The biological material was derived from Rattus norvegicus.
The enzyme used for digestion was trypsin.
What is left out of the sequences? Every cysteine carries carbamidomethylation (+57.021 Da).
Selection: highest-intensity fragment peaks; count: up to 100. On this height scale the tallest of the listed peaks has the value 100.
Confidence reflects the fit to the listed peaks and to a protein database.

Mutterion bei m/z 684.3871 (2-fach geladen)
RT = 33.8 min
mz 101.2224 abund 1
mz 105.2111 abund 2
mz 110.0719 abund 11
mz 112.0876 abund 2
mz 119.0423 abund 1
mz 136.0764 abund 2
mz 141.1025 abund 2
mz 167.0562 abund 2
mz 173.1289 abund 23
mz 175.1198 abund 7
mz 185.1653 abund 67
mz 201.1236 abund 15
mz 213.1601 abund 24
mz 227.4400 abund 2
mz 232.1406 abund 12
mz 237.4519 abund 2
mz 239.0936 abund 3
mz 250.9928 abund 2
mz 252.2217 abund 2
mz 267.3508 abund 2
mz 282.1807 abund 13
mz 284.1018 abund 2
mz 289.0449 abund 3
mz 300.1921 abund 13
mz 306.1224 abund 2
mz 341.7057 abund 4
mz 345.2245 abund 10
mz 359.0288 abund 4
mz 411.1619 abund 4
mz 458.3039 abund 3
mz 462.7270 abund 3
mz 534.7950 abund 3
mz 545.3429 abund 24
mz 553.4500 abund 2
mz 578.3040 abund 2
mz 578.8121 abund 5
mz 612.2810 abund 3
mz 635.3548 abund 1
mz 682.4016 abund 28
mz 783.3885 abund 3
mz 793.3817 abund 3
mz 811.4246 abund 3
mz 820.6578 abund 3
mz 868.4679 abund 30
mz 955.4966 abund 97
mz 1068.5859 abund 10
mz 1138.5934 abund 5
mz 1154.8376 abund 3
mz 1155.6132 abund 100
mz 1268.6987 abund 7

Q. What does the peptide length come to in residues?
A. The peptide has 13 residues.

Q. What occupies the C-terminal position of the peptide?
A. Arginine, symbol R.

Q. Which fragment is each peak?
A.
* 175.1198 = y1 +R
* 232.1406 = y2 +G
* 345.2245 = y3 +I
* 458.3039 = y4 +I
* 545.3429 = y5 +S
* 682.4016 = y6 +H
* 341.7057 = y6++
* 868.4679 = y8 +GE
* 955.4966 = y9 +S
* 1068.5859 = y10 +L
* 534.7950 = y10++
* 1155.6132 = y11 +S
* 578.3040 = y11++
* 1268.6987 = y12 +I
* 213.1601 = b2 +VI
* 300.1921 = b3 +S
* 1138.5934 = y11-NH3
* 282.1807 = b3-H2O
* 185.1653 = a2
* 173.1289 = internal-IS-CO
* 201.1236 = internal-IS
* 411.1619 = internal-SGEH
* 110.0719 = immonium H
* 112.0876 = immonium R-NH3

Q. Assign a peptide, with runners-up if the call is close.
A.
* VISLSGEHSIIGR (0.99)

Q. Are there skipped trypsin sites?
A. No missed sites.